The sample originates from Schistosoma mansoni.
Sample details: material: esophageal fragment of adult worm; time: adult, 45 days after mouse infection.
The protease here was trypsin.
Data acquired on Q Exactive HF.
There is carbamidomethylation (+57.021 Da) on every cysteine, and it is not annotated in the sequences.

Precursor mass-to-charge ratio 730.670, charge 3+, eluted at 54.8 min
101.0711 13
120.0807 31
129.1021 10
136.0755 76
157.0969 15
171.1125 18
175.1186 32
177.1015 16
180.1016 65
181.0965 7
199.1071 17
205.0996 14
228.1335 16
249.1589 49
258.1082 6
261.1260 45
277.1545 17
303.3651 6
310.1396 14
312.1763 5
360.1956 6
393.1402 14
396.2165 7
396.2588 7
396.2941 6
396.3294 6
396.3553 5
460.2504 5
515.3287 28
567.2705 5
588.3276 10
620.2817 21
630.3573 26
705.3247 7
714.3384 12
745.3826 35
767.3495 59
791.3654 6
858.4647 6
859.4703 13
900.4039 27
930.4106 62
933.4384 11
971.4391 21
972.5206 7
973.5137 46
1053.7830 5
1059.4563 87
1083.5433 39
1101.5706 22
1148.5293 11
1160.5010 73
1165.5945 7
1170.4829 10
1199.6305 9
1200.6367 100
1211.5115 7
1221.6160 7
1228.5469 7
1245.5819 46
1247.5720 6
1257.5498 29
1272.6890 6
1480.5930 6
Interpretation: YIINYDYPSQTEDYIHR
Posterior probability: 90%
Monoisotopic mass: 2189.0065 Da
Backbone bonds with an ion: 7 of 16
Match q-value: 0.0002
Protein match: RNA helicase (G4V8E4)
Protein positions: 388-404
Observed mass: 2188.988 Da
Residues whose order the peaks leave open: Y1-I2, I3-Y7, S9-Q10, T11-D13, Y14-I15
Matched peaks: 175.1186 y1, 312.1763 y2, 588.3276 y4, 933.4384 y7, 1148.5293 y9, 1245.5819 y10, 277.1545 b2, 1228.5469 y10-NH3, 249.1589 a2, 101.0711 Q immonium, 136.0755 Y immonium
Another precursor seems to contribute: IM(ox)VQNIDDVLQR (2+, m/z 730.38): 261.1260 b2, 360.1956 b3, 515.3287 y4, 630.3573 y5, 745.3826 y6, 858.4647 y7, 1199.6305 y10